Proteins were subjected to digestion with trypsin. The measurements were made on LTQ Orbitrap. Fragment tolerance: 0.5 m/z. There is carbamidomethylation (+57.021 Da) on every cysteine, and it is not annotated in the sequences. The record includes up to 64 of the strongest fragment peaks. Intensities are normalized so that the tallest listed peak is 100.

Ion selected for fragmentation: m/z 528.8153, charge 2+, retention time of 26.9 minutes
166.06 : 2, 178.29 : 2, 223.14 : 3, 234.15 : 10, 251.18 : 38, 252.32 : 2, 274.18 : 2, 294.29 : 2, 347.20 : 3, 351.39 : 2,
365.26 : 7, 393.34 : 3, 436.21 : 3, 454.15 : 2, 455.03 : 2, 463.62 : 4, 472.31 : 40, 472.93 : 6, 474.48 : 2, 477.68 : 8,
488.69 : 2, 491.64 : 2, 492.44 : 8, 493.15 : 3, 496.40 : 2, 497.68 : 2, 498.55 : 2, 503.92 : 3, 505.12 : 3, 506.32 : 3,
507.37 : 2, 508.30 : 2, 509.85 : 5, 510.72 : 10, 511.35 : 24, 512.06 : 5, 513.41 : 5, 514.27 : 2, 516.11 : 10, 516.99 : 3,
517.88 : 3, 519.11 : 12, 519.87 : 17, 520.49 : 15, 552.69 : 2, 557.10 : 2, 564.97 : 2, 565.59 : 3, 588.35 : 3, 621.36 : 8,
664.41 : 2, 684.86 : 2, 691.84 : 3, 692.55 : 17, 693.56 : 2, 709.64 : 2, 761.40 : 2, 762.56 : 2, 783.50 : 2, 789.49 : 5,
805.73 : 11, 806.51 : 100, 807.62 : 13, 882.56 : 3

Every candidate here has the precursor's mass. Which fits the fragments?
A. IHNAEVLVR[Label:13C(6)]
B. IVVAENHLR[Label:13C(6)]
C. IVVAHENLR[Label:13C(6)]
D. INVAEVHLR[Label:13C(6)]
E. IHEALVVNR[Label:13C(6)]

The answer is IHNAEVLVR[Label:13C(6)], option A.

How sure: almost certain, 99%
Fragment assignments: 223.14 a2, 234.15 b2-17, 251.18 b2, 347.20 b3-18, 365.26 b3, 393.34 y3, 436.21 b4, 472.31 y8^2+, 492.44 y4, 519.87 p-18^2+, 621.36 y5, 664.41 b6, 692.55 y6, 693.56 y6 iso1, 789.49 y7-17, 806.51 y7, 807.62 y7 iso1